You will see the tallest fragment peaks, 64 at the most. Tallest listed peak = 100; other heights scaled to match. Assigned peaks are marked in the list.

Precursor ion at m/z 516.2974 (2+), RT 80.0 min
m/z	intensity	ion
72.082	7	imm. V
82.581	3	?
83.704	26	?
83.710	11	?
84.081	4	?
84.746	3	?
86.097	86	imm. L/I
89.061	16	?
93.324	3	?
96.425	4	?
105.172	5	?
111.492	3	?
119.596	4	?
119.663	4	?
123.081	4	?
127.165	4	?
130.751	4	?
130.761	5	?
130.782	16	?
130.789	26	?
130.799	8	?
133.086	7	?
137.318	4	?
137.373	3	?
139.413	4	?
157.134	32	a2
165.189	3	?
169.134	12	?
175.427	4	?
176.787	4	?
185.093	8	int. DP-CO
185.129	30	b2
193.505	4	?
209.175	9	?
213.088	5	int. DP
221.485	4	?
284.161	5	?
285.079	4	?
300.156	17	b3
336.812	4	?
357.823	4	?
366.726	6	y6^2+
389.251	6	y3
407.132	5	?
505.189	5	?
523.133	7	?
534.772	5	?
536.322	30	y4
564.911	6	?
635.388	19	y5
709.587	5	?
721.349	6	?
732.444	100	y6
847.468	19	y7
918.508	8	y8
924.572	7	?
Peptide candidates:
1) LADPVFRTL (99%)
Chemical formula: C48H78N12O13; Share of listed intensity explained: 58%; Backbone bonds with an ion: 6 of 8; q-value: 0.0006; From protein: Rho family-interacting cell polarization regulator 2 (RIPOR2, Q9Y4F9); Observed mass: 1030.580 Da; Order not fixed by the main ion series: R7-L9

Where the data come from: Sample from Homo sapiens. Conditions of this sample: material: leukemic blasts; clinical group: acute myeloid leukemia; extract: MHC class I peptides. No protease step here; the peptides were measured undigested. The measurements were made on Q Exactive HF.